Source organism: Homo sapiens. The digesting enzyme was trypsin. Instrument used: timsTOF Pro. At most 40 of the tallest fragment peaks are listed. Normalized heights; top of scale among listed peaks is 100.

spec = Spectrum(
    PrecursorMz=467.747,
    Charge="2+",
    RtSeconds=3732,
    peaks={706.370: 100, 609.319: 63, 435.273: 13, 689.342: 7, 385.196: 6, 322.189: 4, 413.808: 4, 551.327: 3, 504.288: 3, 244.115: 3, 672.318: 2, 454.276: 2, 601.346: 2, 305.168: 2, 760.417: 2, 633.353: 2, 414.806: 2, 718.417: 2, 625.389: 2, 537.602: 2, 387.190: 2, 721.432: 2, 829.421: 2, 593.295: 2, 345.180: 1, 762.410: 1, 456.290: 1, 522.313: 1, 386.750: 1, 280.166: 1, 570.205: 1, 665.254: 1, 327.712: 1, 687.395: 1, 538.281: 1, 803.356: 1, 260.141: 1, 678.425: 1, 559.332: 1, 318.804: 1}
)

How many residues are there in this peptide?
It has 7 residues.

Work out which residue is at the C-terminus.
R = arginine.

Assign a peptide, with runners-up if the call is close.
1. DIPC[Propionamide]IFR [high, 95%]

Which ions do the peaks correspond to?
y4²⁺	305.168
y2	322.189
y5-NH3²⁺	345.180
y3	435.273
y4	609.319
y5-NH3	689.342
y5	706.370

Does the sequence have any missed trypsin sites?
No missed sites.